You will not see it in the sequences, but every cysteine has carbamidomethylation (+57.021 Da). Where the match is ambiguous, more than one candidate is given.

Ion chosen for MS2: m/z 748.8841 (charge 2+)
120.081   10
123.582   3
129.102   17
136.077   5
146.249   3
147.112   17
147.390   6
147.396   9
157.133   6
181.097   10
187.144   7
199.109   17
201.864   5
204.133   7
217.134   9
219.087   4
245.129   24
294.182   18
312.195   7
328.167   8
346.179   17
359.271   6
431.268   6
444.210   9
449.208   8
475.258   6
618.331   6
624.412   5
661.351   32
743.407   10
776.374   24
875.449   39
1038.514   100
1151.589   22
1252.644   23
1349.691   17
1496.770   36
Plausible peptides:
1) FPTIYVDAKEEGK | 99%
Elemental formula: C69H105N15O22
Calculated monoisotopic mass: 1495.7559 Da
Taxon: Trichoplusia ni
Measured neutral mass: 1495.754 Da
Termini: one end was not made by the enzyme
Order not shown by the fragments: A8-E11
Fragment assignments:
120.081   10 "Imm-F"
123.582   3 "none"
129.102   17 "y1-H2O"
136.077   5 "Imm-Y"
146.249   3 "none"
147.112   17 "y1"
147.390   6 "none"
147.396   9 "none"
157.133   6 "none"
181.097   10 "int. PT-H2O"
187.144   7 "none"
199.109   17 "int. PT"
201.864   5 "none"
204.133   7 "y2"
217.134   9 "a2"
219.087   4 "none"
245.129   24 "b2"
294.182   18 "none"
312.195   7 "none"
328.167   8 "b3-H2O"
346.179   17 "b3"
359.271   6 "none"
431.268   6 "none"
444.210   9 "y4-H2O"
449.208   8 "none"
475.258   6 "int. PTIY"
618.331   6 "none"
624.412   5 "none"
661.351   32 "y6"
743.407   10 "none"
776.374   24 "y7"
875.449   39 "y8"
1038.514   100 "y9"
1151.589   22 "y10"
1252.644   23 "y11"
1349.691   17 "y12"
1496.770   36 "precursor"

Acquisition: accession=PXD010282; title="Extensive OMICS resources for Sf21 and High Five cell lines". The study's record names Spodoptera frugiperda and Trichoplusia ni. Sample details: strain: High Five; material: cells; extract: tryptic peptides, high pH reversed-phase prefractionated; method: MaxQuant Andromeda peak list, HCD FTMS. Cleavage enzyme: trypsin. Processing: isotope clusters collapsed and converted to charge 1; other peaks left as measured.